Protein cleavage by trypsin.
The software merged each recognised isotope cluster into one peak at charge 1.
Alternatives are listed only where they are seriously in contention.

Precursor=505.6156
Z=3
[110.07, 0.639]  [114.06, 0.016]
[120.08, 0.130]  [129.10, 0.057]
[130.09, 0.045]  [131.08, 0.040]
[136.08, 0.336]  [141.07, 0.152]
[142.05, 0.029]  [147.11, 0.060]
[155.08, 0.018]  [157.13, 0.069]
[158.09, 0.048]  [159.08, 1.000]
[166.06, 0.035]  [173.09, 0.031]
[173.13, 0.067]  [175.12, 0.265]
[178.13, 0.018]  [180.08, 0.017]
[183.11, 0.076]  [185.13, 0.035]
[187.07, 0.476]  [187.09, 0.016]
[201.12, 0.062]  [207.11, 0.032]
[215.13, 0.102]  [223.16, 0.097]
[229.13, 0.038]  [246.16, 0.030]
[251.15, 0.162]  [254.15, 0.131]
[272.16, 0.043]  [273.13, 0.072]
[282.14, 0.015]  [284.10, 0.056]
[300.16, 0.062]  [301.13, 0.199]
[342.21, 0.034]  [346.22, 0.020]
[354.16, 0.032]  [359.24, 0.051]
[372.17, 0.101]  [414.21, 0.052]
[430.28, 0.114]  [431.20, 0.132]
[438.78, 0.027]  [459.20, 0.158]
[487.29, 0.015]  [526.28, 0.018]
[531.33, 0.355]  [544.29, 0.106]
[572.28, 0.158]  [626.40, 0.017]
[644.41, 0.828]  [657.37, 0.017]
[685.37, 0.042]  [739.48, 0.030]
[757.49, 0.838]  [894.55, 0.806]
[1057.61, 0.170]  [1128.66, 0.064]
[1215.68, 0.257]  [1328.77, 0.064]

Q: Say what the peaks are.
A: 110.07 -> imm(H) | 136.08 -> imm(Y) | 155.08 -> int(TA-H2O) | 157.13 -> int(AL-CO) | 158.09 -> y(1)-NH3 | 159.08 -> a(2) | 173.09 -> int(TA) | 173.13 -> int(LS-CO) | 175.12 -> y(1) | 183.11 -> int(LS-H2O) | 185.13 -> int(AL) | 187.07 -> b(2) | 201.12 -> int(LS) | 223.16 -> int(HL-CO) | 229.13 -> y(2)-NH3 | 246.16 -> y(2) | 251.15 -> int(HL) | 272.16 -> a(3) | 273.13 -> int(YH-CO) | 282.14 -> b(3)-H2O | 300.16 -> b(3) | 301.13 -> int(YH) | 342.21 -> y(3)-NH3 | 359.24 -> y(3) | 372.17 -> int(AYH) | 414.21 -> int(YHL) | 430.28 -> y(4) | 438.78 -> y(8)-H2O++ | 459.20 -> int(SAYH) | 531.33 -> y(5) | 626.40 -> y(6)-H2O | 644.41 -> y(6) | 739.48 -> y(7)-H2O | 757.49 -> y(7) | 894.55 -> y(8) | 1057.61 -> y(9) | 1128.66 -> y(10) | 1215.68 -> y(11) | 1328.77 -> y(12)

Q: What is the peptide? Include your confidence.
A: DALSAYHLLTALAR (99%)

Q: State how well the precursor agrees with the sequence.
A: Theory gives m/z 505.6157; the error is then -0.2 ppm.